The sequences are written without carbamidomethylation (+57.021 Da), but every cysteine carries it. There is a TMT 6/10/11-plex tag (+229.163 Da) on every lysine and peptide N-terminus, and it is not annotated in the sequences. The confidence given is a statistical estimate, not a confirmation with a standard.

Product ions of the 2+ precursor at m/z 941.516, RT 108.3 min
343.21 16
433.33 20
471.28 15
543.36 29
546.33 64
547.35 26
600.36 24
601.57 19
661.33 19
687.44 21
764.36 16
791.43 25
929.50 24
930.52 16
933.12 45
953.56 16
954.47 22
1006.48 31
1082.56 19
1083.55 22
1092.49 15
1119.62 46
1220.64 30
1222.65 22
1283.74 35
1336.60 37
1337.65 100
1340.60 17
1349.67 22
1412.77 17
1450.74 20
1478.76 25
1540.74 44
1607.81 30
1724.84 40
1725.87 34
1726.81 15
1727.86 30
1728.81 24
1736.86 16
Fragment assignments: 433.33 = y2; 546.33 = y3; 661.33 = y4; 953.56 = y6; 1082.56 = y7; 343.21 = b1; 471.28 = b2; 600.36 = b3; 687.44 = b4; 929.50 = b6; 1092.49 = b7; 1336.60 = b9; 1478.76 = a11; 547.35 = y3 13C; 930.52 = b6 13C
ID: LQESIEYEDLGK
How sure: secure, 99%
Chemical formula: C78[13C]8H138N16[15N]2O28
Theoretical neutral mass: 1881.0137 Da
Share of listed intensity explained: 32%
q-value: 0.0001
Measured neutral mass: 1881.017 Da
Residues the ladder does not order: G11-K12

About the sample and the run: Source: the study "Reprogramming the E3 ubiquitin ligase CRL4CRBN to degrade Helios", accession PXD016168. This one is from Homo sapiens. Sample conditions: run type: fraction series; strain: Jurkat; material: cells; health: T-cell acute lymphoblastic leukemia cell line; time: 4 hours; tmt channels: vehicle (DMSO) x3, ALV1 1 µM, ALV2 1 µM; fraction: 3. The proteins were cleaved with trypsin. Spectra from Orbitrap Fusion Lumos, fragmentation method CID. Expect fragment mass errors of up to 0.5 m/z.